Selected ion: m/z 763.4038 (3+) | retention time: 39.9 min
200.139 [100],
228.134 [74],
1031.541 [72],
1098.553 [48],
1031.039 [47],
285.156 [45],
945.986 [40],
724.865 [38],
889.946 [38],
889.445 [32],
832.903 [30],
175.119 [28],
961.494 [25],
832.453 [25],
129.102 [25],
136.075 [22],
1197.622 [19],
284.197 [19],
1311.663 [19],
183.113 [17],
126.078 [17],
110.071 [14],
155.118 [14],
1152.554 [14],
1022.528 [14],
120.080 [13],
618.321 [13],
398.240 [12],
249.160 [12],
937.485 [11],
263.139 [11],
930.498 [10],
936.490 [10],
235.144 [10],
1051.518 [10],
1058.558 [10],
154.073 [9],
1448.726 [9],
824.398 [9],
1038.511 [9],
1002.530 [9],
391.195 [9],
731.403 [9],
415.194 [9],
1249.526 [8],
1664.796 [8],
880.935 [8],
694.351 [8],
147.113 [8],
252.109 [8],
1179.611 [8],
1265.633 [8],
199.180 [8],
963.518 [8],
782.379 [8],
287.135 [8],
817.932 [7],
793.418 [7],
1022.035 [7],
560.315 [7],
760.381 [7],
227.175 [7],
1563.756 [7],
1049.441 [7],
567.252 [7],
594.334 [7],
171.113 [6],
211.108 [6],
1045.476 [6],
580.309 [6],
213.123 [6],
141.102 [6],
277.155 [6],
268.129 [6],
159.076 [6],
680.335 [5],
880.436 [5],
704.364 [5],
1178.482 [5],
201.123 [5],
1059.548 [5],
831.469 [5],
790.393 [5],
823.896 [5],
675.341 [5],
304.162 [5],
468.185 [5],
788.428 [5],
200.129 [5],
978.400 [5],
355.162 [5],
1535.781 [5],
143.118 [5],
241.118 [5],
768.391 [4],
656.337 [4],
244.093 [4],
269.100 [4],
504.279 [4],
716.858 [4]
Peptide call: NIGILITDHNVHETLNITDR [very strong, 99%]
Calculated monoisotopic mass: 2287.1921 Da | Error: -1.1 ppm | Bond coverage: 17 of 19 | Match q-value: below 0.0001 | Observed mass: 2287.190 Da | Stretches of unproven order: N1-I2, T18-D19
Peak identities: 175.12 y1; 391.20 y3; 504.28 y4; 618.32 y5; 731.40 y6; 832.45 y7; 961.49 y8; 1098.55 y9; 1197.62 y10; 1311.66 y11; 656.34 y11^2; 1448.73 y12; 724.87 y12^2; 1563.76 y13; 782.38 y13^2; 1664.80 y14; 832.90 y14^2; 889.45 y15^2; 945.99 y16^2; 1002.53 y17^2; 1031.04 y18^2; 228.13 b2; 285.16 b3; 398.24 b4; 1179.61 y10-H2O; 823.90 y14-H2O^2; 880.44 y15-H2O^2; 880.94 y15-NH3^2; 1022.04 y18-H2O^2; 1022.53 y18-NH3^2; 211.11 b2-NH3; 268.13 b3-NH3; 200.14 a2; 143.12 internal IG-CO; 171.11 internal IG; 199.18 internal IL-CO; 227.18 internal IL; 252.11 internal HN; 284.20 internal IGI; 468.19 internal TDHN; 110.07 imm H; 824.40 y14-H2O^2 isotope; 889.95 y15^2 isotope; 1031.54 y18^2 isotope
Further peaks fit a co-eluting peptide: VYLNFTNETGEIK (2+, m/z 764.39): 147.11 y1; 263.14 b2; 790.39 y7; 1038.51 y9; 1152.55 y10; 1265.63 y11

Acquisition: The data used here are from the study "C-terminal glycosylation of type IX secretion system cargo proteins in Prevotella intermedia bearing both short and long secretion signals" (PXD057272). Sample: Prevotella intermedia ATCC 25611 = DSM 20706. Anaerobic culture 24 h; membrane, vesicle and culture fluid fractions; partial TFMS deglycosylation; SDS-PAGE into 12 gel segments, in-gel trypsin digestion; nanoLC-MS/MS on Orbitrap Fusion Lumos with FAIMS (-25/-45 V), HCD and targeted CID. Protein cleavage by trypsin. Measurements were performed with Orbitrap Fusion Lumos as the instrument.